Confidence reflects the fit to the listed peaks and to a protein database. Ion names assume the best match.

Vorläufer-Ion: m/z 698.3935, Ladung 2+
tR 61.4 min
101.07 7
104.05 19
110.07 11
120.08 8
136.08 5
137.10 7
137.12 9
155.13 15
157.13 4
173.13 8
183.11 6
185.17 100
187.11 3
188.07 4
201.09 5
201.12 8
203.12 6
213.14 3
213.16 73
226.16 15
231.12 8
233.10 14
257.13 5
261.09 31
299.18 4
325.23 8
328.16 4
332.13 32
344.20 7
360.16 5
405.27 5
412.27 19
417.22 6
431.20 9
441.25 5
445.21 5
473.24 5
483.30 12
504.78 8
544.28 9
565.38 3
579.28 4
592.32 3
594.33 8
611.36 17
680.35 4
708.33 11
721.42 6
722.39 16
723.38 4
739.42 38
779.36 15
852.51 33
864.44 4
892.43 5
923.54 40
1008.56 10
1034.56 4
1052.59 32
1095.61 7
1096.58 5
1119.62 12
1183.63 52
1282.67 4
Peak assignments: 155.13 y1 +K(+8), 226.16 y2 +A, 325.23 y3 +V, 412.27 y4 +S, 483.30 y5 +A, 611.36 y6 +Q, 739.42 y7 +Q, 852.51 y8 +I, 923.54 y9 +A, 1052.59 y10 +E, 1183.63 y11 +M, 592.32 y11^2, 213.16 b2 +IV, 344.20 b3 +M, 473.24 b4 +E, 544.28 b5 +A, 137.12 y1-18, 594.33 y6-17, 721.42 y7-18, 722.39 y7-17, 185.17 a2, 187.11 int. SV, 201.09 int. EA, 203.12 int. VM-28, 231.12 int. VM, 233.10 int. ME-28, 257.13 int. QQ, 261.09 int. ME, 328.16 int. QQA, 332.13 int. MEA, 360.16 int. VME, 431.20 int. VMEA, 441.25 int. AIQQ, 445.21 int. MEAI, 101.07 Q immonium, 104.05 M immonium
Sequence: IVMEAIQQASVAK(+8), 0.99
Mods: a heavy SILAC label on K13
Formula: C54[13C]6H106N14[15N]2O19S
Error: +3.0 ppm
Intensity explained: 79%
Bonds covered: 11 of 12
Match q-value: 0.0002
Protein: Polyribonucleotide nucleotidyltransferase 1, mitochondrial (PNPT1, Q8TCS8)
Species: Homo sapiens
Neutral mass: 1394.772 Da
Residues the ladder does not order: I1-V2

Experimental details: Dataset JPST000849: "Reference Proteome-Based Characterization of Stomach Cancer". In terms of species, the sample is from Homo sapiens. The sample: strain: SNU-16; material: cells; health: stomach cancer; fraction: fraction 6. Protease used: trypsin. These are HCD spectra acquired on Q Exactive.